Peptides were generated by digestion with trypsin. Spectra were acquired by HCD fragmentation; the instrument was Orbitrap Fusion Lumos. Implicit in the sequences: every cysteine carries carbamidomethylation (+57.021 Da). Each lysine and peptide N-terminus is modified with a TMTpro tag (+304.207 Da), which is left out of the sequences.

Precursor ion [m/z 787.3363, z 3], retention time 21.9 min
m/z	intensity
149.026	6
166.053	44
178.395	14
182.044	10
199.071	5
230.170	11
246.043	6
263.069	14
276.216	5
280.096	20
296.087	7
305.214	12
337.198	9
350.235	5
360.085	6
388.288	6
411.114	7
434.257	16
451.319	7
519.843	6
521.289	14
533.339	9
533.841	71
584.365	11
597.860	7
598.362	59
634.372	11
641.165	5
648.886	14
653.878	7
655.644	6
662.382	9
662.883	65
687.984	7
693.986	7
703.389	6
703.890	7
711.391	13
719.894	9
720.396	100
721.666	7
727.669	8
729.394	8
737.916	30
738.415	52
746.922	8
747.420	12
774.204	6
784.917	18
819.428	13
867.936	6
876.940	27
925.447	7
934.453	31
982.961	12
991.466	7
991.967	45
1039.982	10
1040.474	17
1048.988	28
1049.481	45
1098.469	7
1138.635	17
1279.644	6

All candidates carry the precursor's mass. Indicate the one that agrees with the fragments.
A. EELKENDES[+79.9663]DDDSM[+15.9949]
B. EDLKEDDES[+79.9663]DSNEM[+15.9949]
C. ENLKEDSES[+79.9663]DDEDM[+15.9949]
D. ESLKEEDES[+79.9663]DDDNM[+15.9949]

ESLKEEDES[+79.9663]DDDNM[+15.9949], listed as D. A count of matched b and y ions gives 2 for A, 2 for B, 3 for C and 10 for D.

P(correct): 99%
Annotated peaks:
720.396  b7^2+
533.841  b4^2+
662.883  b6^2+
598.362  b5^2+
1049.481  b13-H3PO4^2+ isotope
991.967  b12-H3PO4^2+
166.053  y1
934.453  b11-H3PO4^2+
1048.988  b13-H3PO4^2+
876.940  b10-H3PO4^2+
280.096  y2
784.917  b8^2+
434.257  b1
521.289  b2
263.069  y2-NH3
711.391  b7-H2O^2+
819.428  b9-H3PO4^2+
305.214  tag ion
634.372  b3
653.878  b6-H2O^2+